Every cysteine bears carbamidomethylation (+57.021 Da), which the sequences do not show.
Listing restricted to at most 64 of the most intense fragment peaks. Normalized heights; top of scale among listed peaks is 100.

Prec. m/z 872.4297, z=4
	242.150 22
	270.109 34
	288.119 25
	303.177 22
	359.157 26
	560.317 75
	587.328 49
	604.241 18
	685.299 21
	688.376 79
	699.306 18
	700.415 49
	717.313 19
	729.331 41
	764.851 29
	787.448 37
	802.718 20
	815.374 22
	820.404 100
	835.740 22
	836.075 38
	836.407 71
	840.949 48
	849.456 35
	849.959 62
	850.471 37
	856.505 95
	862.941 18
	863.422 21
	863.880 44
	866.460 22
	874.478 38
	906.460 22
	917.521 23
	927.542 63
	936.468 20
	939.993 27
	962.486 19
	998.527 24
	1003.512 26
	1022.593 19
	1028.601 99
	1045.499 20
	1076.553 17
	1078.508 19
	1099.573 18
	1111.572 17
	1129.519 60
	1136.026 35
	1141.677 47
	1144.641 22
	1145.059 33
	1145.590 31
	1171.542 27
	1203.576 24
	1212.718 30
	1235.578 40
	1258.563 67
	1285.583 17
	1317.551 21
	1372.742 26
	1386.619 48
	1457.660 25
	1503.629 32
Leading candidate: [+42.0106]-M[+15.9949]KSVITTVVGAADSASRFPSASDM[+15.9949]ESVQGSIQR [leaning, 80%] / M[+15.9949]K[+42.0106]SVITTVVGAADSASRFPSASDM[+15.9949]ESVQGSIQR [doubtful, 10%]
Localization is not certain.
Measured neutral mass: 3485.690 Da
Peak annotations for the leading candidate: y6 = 688.376 | y5 = 560.317 | y24++ = 1235.578 | y8 = 874.478 | y7 = 787.448 | y21++ = 1136.026 | y22++ = 1171.542 | y9 = 1003.512 | y24-CH4SO++ = 1203.576 | y2 = 303.177 | y20++ = 1078.508 | b22++ = 1111.572

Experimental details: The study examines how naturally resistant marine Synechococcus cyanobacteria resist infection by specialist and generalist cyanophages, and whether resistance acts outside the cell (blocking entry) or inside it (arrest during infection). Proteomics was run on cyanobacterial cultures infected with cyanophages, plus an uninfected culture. Experimental condition: organism: Synechococcus; treatment: cyanophage infection. Protein digestion was performed with trypsin. Mass spectrometer: Q Exactive. Fragmentation method: HCD.